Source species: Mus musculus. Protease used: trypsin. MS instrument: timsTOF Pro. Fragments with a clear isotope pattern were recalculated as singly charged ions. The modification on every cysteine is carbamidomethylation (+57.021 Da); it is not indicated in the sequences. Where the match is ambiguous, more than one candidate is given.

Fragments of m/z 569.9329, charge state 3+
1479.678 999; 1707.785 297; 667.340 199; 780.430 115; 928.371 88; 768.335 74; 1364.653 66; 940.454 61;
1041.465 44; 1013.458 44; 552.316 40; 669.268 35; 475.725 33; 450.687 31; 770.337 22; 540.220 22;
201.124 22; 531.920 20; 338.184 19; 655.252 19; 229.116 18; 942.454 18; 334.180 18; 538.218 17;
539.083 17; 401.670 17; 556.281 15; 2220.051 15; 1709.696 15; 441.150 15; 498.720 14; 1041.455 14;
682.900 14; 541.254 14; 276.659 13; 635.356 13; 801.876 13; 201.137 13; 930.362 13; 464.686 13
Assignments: {"y2+ +YR": 338.184, "y3+ +K(+86.04)": 552.316, "y3++": 276.659, "y4+ +D": 667.340, "y4++": 334.180, "y5+ +L": 780.430, "y6+ +C": 940.454, "y10+": 1364.653, "y11+ +D": 1479.678, "b2+ +DI": 229.116, "b5+ +DGH": 538.218, "b6+ +M": 669.268, "b7+ +V": 768.335, "b8+ +C": 928.371, "b8++": 464.686, "b9+ +L": 1041.455, "a2+": 201.124, "a9+": 1013.458, "precursor+": 1707.785}
Candidate sequences: {"DIDGHMVCLDK(+86.04)YR": "strong"}
Chemical formula: C72H114N20O24S2; Error: +0.7 ppm; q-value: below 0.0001; Source protein: Phospholipid hydroperoxide glutathione peroxidase GPX4 (Gpx4, O70325); Location: 48-60; Residues the ladder does not order: D1-I2, G4-H5, Y12-R13